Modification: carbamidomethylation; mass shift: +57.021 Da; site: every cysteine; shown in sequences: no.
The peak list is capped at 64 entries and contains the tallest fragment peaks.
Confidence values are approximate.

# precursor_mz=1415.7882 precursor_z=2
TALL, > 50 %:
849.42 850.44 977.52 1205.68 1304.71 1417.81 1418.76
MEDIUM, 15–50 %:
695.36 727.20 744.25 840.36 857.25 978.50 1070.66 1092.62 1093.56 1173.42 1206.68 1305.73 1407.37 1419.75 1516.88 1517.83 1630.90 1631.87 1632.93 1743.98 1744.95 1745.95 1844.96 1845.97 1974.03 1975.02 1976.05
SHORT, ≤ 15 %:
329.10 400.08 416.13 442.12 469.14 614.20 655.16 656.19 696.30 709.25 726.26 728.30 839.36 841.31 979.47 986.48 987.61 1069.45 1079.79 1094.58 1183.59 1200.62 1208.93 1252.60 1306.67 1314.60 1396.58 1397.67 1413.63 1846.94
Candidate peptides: {"LTNSAGEAIETLNVIVLDKPGPPTGPVK": "99%"}
Elemental formula: C126H212N32O41; Calculated mass: 2829.5488 Da; Mass error: +4.6 ppm; Matched intensity: 70%; Bonds covered: 17 of 27; Observed mass: 2829.562 Da; Order taken from the database: L1-N3, A5-E7, P20-G21, P22-T24, G25-K28
Peak identities: b3 329.10 | y4 400.08 | b4 416.13 | b5-18 469.14 | b7-18 655.16 | b7-17 656.19 | y7 695.36 | y7 iso1 696.30 | b8-18 726.26 | b8-17 727.20 | b8-17 iso1 728.30 | b8 744.25 | b9-18 839.36 | b9-17 840.36 | b9-17 iso1 841.31 | y9 849.42 | y9 iso1 850.44 | b9 857.25 | y10 977.52 | y10 iso1 978.50 | b10 986.48 | y19^2 987.61 | b11-18 1069.45 | y21^2 1079.79 | y11 1092.62 | y11 iso1 1093.56 | b12-17 1183.59 | b12 1200.62 | y12 1205.68 | y12 iso1 1206.68 | y13 1304.71 | y13 iso1 1305.73 | b13 1314.60 | b14-17 1396.58 | b14-17 iso1 1397.67 | b14 1413.63 | y14 1417.81 | y15 1516.88 | y16 1630.90 | y17 1743.98 | y18 1844.96 | y18 iso1 1845.97 | y19 1974.03

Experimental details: Taxonomy: Homo sapiens. Experimental condition: material: skeletal muscle biopsy; clinical group: healthy (no neuromuscular disorder); extract: whole tissue protein lysate, tryptic digest. The sample was digested using trypsin. Tandem mass spectra were obtained on Orbitrap Fusion Lumos by means of HCD fragmentation. Fragment masses are of low resolution, good to about 0.5 m/z.